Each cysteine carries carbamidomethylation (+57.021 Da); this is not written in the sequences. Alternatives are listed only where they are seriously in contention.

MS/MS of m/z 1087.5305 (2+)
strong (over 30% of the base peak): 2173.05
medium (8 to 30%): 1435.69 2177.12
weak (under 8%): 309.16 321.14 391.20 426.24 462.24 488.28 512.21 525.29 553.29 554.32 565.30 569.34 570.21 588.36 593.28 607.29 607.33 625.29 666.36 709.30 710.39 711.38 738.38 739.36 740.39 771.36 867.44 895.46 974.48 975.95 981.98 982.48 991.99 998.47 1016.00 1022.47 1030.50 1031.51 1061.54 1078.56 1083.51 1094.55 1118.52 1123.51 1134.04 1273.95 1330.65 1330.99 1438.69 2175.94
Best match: NPPIMILDEATSALDTESEK - high, 90%
Modifications: none | Chemical formula: C92H152N22O36S | Precursor error: +0.2 ppm | Neutral mass: 2173.046 Da | Order taken from the database: I4-M5, L7-A10, T11-D15, T16-K20
Assigned peaks:
y5	593.28
y18++	981.98
y19++	1030.50
b3	309.16
b5	553.29
b6	666.36
b10	1094.55
a5	525.29
y18++ 13C	982.48

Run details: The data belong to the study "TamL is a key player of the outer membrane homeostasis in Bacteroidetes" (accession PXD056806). The sample comes from Flavobacterium johnsoniae. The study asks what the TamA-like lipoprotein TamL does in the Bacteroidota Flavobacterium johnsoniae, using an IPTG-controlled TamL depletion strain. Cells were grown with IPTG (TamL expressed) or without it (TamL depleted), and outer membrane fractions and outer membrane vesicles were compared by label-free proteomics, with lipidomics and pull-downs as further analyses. Conditions of this sample: medium: CYE medium. Digestion of the proteins employed trypsin. The mass spectrometer used for acquisition was timsTOF Pro.